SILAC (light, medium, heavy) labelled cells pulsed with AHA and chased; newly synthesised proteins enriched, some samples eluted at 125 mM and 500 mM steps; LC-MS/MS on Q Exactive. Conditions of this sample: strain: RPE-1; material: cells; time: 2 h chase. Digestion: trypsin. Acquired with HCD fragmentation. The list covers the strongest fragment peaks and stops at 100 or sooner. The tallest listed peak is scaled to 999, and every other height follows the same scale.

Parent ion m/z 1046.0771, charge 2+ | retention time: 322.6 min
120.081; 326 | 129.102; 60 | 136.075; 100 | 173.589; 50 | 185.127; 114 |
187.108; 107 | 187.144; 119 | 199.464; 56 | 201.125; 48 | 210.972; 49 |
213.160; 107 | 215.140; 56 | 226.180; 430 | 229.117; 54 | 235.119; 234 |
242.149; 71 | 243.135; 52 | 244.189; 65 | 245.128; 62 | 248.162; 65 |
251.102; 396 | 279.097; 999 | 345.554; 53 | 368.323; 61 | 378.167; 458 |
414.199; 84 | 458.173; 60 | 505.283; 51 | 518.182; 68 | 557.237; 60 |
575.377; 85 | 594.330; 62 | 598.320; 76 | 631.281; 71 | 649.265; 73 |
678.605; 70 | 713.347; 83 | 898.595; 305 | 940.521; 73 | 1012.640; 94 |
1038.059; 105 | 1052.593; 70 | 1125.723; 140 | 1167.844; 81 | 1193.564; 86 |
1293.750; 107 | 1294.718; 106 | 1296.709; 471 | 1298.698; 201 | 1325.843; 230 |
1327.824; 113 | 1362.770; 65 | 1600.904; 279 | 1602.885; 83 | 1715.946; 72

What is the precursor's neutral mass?
Subtract 1.00728 from the m/z and multiply the result by 2: 2090.140 Da.

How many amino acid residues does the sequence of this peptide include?
Residue count: 18.

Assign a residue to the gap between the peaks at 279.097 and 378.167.
The difference is 99.070, which corresponds to valine (V), residue mass 99.068.

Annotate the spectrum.
y2 +TK 248.162
y5 +TLL 575.377
y8 +PLL 898.595
y9 +N 1012.640
y10 +L 1125.723
y12 +SI 1325.843
y14 +N(+0.98)C(+57.02) 1600.904
b2 +DY 279.097
b3 +V 378.167
b10 1193.564
y1-H2O 129.102
a2 251.102
int. LT-CO 187.144
int. SI 201.125
int. VL 213.160
int. LT 215.140
int. LN(+0.98) 229.117
immonium Y 136.075

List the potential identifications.
DYVLN(+0.98)C(+57.02)SILNPLLTLLTK (99%)

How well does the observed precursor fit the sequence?
With a calculated m/z of 1046.0739, the error comes to +3.0 ppm.

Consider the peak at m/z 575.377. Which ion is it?
That peak, m/z 575.377, is y5: the last 5 residues (TLLTK), charge 1+.